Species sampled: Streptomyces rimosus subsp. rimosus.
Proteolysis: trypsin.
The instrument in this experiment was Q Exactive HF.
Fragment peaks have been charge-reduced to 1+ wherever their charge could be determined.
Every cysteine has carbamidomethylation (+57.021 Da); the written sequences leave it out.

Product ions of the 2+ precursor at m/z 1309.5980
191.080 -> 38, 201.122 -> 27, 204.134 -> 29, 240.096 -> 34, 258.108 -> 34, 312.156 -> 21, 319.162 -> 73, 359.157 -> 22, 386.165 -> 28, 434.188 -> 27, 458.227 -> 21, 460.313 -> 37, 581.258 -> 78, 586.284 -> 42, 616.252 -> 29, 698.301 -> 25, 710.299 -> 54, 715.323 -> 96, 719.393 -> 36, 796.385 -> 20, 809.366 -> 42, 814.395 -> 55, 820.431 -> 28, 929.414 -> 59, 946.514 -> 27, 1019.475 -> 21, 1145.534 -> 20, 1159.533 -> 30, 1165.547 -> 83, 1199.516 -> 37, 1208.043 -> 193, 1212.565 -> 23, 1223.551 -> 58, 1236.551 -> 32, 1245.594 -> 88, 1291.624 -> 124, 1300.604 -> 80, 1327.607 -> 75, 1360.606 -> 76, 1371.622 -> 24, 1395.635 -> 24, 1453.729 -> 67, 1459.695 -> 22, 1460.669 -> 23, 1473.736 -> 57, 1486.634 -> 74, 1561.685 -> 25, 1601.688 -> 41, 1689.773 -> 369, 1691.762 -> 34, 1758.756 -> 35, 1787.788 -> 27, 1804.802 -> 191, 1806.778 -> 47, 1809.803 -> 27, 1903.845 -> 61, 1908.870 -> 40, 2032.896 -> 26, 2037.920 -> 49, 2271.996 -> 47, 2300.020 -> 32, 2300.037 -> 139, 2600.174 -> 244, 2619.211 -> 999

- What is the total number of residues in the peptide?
  A total of 22 residues.

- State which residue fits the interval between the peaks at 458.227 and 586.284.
  Spacing 128.057 -> glutamine (Q), residue mass 128.059.

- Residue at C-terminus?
  K = lysine.

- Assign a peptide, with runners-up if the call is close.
  #1 VTEQQEVN[Deamidated]TEVHREEVEFDDGK | 99%

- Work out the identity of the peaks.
  1689.773 -> y14, 1208.043 -> b20(2+), 1804.802 -> y15, 2300.037 -> b19, 715.323 -> b6, 1300.604 -> parent-H2O(2+), 581.258 -> y5, 1360.606 -> y11, 319.162 -> y3, 1903.845 -> y16, 929.414 -> b8, 1223.551 -> y10, 814.395 -> b7, 710.299 -> y6, 2037.920 -> b17, 2271.996 -> y19-NH3, 586.284 -> b5, 809.366 -> y7, 1908.870 -> b16, 1199.516 -> b20-NH3(2+), 258.108 -> internal EQ, 240.096 -> internal EQ-H2O, 1236.551 -> b21(2+), 1159.533 -> b10, 204.134 -> y2, 386.165 -> internal EQQ, 201.122 -> b2, 434.188 -> y4, 1809.803 -> b15, 1787.788 -> y15-NH3, 2032.896 -> y17, 698.301 -> b6-NH3, 1395.635 -> b12, 1459.695 -> y12, 359.157 -> internal TEQ, 458.227 -> b4, 312.156 -> b3-H2O, 1019.475 -> b17(2+), 796.385 -> b7-H2O

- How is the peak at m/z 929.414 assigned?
  The identity of the m/z 929.414 peak is b8: the first 8 residues (VTEQQEVN), charge 1+.

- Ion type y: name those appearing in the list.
  y2, y3, y4, y5, y6, y7, y10, y11, y12, y14, y15, y16 and y17.

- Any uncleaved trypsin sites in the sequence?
  missed=1; after R13.